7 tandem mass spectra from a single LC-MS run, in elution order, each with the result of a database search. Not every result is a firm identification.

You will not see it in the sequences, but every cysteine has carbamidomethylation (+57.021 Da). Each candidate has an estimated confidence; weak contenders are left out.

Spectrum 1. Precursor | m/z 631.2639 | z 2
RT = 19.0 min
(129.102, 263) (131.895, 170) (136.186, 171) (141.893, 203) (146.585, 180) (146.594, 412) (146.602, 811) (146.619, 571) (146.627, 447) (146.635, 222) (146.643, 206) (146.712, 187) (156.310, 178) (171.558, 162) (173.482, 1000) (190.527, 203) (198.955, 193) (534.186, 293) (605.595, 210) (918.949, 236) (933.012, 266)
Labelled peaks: y1-H2O at 129.102
Call: KTYECSECGK [60%]

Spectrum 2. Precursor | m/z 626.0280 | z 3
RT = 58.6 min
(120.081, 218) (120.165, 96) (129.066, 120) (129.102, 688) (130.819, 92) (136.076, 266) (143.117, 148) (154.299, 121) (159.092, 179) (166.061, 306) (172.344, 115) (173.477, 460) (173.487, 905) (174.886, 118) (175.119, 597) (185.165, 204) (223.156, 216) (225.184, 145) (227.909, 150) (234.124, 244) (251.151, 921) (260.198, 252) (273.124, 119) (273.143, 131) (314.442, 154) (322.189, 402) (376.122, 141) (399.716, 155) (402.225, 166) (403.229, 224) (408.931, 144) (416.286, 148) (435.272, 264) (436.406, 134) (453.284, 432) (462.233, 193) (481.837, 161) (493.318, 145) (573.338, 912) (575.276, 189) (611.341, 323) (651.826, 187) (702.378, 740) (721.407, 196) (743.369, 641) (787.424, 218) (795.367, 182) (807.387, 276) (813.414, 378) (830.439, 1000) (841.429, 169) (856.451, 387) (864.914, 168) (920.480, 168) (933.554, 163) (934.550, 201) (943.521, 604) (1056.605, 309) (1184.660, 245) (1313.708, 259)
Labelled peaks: y1 +R at 175.119; y3 +LD at 403.229; y5 +GL at 573.338; y6 +E at 702.378; y7 +Q at 830.439; y8 +I at 943.521; y9 +L at 1056.605; y10 +Q at 1184.660; y11 +E at 1313.708; y12++ +K at 721.407; b2 +LH at 251.151; b3 +A at 322.189; b4 +I at 435.272; b8 at 933.554; y2-NH3 at 273.124; y7-NH3 at 813.414; b7-NH3++ at 402.225; a2 at 223.156
Call: LHAIKEQLIQEGLLDR [99%]

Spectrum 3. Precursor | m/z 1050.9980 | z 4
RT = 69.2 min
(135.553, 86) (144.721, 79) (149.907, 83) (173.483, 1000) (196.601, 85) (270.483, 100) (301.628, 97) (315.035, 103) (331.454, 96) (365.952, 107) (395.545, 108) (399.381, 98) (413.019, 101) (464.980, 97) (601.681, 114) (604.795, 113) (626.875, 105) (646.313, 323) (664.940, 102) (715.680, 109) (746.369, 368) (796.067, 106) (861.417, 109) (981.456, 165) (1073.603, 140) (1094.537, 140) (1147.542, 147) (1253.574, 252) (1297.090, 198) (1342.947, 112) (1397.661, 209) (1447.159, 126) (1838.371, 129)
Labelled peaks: y7 at 861.417; y22++ at 1147.542; y24++ +PD at 1253.574; y25++ +S at 1297.090; b9 at 981.456; b10 +L at 1094.537; b11++ +N at 604.795; b12-H2O++ at 646.313; b14-H2O++ at 746.369
Call: TNHIGHTGYLNTVTVSPDGSLCASGGKDGQAMLWDLNEGK [60%]

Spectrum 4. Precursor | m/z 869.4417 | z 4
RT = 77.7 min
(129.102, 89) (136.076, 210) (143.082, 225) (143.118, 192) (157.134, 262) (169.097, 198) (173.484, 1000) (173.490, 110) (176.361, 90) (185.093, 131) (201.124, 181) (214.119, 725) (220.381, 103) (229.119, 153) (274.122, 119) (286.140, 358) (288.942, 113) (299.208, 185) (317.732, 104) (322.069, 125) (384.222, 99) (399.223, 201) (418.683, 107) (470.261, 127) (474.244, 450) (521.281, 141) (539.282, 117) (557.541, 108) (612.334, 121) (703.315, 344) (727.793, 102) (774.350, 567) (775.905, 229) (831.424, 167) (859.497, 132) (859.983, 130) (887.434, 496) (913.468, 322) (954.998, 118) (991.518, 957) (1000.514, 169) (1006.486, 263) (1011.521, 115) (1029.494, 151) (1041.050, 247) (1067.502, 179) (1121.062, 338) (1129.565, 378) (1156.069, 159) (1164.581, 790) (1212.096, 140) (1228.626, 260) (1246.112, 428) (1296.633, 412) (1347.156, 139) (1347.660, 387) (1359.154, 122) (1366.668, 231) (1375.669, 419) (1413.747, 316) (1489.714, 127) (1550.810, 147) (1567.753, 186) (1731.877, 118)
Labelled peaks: y4 at 474.244; y6 +ND at 703.315; y7 +A at 774.350; y8 +I at 887.434; y9 +I at 1000.514; y10 +E at 1129.565; y11 +V at 1228.626; y13 +GK at 1413.747; y14 +H at 1550.810; y14++ at 775.905; y16++ +FQ at 913.468; y18++ +GV at 991.518; y19++ +V at 1041.050; y20++ +C at 1121.062; y21++ +S at 1164.581; y22++ +Y at 1246.112; y23++ +T at 1296.633; y24++ +T at 1347.156; y25++ +G at 1375.669; y27++ +DL at 1489.714; b2 +AA at 143.082; b3 +A at 214.119; b5 +IG at 384.222; b7 +ID at 612.334; y15-NH3++ at 831.424; y21-NH3++ at 1156.069; y25-H2O++ at 1366.668; int(ID-CO) at 201.124; int(ID) at 229.119; int(GID) at 286.140; int(IGID) at 399.223; imm(Y) at 136.076; y24++ iso1 at 1347.660
Call: AAAIGIDLGTTYSCVGVFQHGKVEIIANDQGNR [99%]

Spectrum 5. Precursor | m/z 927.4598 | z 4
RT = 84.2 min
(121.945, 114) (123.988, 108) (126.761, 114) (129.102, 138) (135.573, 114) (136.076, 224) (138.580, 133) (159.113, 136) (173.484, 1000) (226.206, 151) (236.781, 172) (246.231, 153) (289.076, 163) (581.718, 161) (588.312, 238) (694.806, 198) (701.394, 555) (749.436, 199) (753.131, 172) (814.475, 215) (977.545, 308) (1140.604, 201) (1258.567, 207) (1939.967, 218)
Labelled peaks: y5 at 588.312; y6 +I at 701.394; y7 +I at 814.475; y8 +Y at 977.545; y9 +Y at 1140.604; b7 at 749.436; imm(Y) at 136.076
Call: VTQHLGIVGECNVQYALNPESEQYYIIEVNAR [60%]

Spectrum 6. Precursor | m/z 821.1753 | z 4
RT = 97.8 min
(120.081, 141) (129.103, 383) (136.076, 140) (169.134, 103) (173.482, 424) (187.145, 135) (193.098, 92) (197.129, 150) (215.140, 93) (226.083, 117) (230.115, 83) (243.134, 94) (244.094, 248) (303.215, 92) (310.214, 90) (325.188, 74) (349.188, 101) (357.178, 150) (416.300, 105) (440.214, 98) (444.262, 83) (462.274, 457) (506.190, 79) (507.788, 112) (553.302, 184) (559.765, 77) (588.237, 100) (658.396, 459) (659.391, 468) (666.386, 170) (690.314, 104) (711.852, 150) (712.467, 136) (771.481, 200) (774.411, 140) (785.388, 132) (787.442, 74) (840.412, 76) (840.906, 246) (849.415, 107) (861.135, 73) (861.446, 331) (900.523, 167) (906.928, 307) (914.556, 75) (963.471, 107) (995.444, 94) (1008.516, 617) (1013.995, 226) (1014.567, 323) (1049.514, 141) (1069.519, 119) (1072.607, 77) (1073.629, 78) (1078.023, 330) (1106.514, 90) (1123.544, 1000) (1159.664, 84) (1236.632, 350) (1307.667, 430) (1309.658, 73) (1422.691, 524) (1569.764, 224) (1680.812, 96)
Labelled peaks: y2 +RK at 303.215; y3 +I at 416.300; y5 +NE at 659.391; y6 +D at 774.411; y7 +S at 861.446; y8 +F at 1008.516; y9 +D at 1123.544; y10 +I at 1236.632; y11 +A at 1307.667; y12 +D at 1422.691; y12++ at 711.852; y13 +F at 1569.764; y13++ at 785.388; y14++ +Q at 849.415; y15++ +D at 906.928; y16++ +L at 963.471; y17++ +T at 1013.995; y18++ +A at 1049.514; y19++ +G at 1078.023; b3 +GYK at 349.188; b4 +I at 462.274; b6 +PV at 658.396; b7 +I at 771.481; b8 +E at 900.523; b9 +N at 1014.567; b9++ at 507.788; y1-H2O at 129.103; y9-NH3 at 1106.514; y14-H2O++ at 840.412; y14-NH3++ at 840.906; y19-NH3++ at 1069.519; b4-H2O at 444.262; a2 at 193.098; int(PV-CO) at 169.134; int(TL-CO) at 187.145; int(PV) at 197.129; int(TL) at 215.140; int(EN-H2O) at 226.083; int(GAT) at 230.115; int(IE) at 243.134; int(EN) at 244.094; int(IPV) at 310.214; int(IEN) at 357.178; int(DQFD) at 506.190; int(PVIEN) at 553.302; int(PVIENL) at 666.386; imm(F) at 120.081; imm(Y) at 136.076
Call: GYKIPVIENLGATLDQFDAIDFSDNEIRK [99%]

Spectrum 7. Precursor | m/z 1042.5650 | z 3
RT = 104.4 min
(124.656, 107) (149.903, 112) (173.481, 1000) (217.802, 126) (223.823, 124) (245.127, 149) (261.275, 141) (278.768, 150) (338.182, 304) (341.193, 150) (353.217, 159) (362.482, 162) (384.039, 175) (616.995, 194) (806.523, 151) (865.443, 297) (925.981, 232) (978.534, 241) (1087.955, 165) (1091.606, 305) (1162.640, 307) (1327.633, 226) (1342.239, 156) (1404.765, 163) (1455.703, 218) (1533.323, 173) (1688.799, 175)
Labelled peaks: y8 at 865.443; y9 +L at 978.534; y10 +L at 1091.606; y11 +A at 1162.640; y13 +EL at 1404.765; b3 +(pyro)-QKL at 353.217; b16++ at 925.981
Call: (pyro)-QKLEAQLTENNIVKEELALLDGSNVVFK [90%]

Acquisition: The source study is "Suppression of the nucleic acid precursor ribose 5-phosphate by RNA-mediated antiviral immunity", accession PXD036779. This one is from Homo sapiens. The study asks how the antiviral kinase PKR changes host glucose metabolism, and proposes that it phosphorylates and inhibits ribose 5-phosphate isomerase A (RPIA). In this proteomics part, split-Venus-tagged RPIA was co-expressed in PKR-suppressed HEK293 cells with either wild-type PKR or kinase-dead PKR (K296R). Complexes were captured by GFP-Trap to map phosphorylated residues. Recorded for this sample: strain: HEK293 (PKR suppressed); material: cells; time: 48 h after transfection; extract: GFP-Trap pull-down, tryptic digest. Protease used: trypsin. Instrument | Orbitrap Fusion.